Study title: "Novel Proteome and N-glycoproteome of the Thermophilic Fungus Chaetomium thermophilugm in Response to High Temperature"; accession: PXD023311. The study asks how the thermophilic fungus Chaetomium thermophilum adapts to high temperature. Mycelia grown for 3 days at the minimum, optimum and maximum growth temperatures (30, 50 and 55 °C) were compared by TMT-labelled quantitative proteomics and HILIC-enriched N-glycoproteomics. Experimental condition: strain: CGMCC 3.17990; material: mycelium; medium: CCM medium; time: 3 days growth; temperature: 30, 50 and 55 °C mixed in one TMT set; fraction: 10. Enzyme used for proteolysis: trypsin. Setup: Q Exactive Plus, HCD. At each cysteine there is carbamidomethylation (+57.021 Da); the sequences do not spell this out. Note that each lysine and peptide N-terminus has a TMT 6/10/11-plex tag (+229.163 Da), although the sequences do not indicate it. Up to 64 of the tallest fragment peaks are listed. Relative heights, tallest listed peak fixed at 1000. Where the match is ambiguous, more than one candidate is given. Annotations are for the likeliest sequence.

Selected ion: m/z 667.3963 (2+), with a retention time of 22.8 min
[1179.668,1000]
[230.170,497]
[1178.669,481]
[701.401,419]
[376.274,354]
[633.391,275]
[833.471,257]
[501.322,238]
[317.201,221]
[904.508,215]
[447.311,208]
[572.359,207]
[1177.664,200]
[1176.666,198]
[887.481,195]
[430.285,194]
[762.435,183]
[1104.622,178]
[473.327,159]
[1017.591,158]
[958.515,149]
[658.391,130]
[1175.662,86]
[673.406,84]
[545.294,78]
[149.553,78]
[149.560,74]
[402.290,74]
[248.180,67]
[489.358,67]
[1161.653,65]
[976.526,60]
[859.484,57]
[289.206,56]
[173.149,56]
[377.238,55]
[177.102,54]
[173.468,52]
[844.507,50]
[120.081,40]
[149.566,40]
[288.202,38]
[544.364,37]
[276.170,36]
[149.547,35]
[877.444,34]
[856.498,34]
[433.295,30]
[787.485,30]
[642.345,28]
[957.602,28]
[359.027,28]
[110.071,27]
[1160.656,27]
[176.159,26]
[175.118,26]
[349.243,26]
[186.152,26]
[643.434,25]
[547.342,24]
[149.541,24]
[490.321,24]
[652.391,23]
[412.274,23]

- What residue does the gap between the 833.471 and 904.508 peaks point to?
  The spacing of 71.037 matches alanine (A), whose residue mass is 71.037.

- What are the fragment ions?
  whole tag 230.17, b_5+ 701.40, y_1+ 376.27, y_3+ 633.39, y_5+ 833.47, b_3+ 501.32, b_1+ 317.20, y_6+ 904.51, y_2+ 447.31, b_4+ 572.36, b_6+ 887.48, b_2+ 430.29, y_4+ 762.44, a_3+ 473.33, y_7+ 1017.59, b_7+ 958.52, precursor-H2O++ 658.39, a_5+ 673.41, a_2+ 402.29, a_6+ 859.48, a_1+ 289.21, a_4+ 544.36, b_2-H2O+ 412.27

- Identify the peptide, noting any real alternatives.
    SLAAEWAK: 0.99

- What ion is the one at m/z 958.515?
  It is b_7+ at m/z 958.515: the first 7 residues (SLAAEWA), charge 1+.

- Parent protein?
  Uncharacterized protein (CTHT_0044120, G0S908, Chaetomium thermophilum), residues 253 to 260.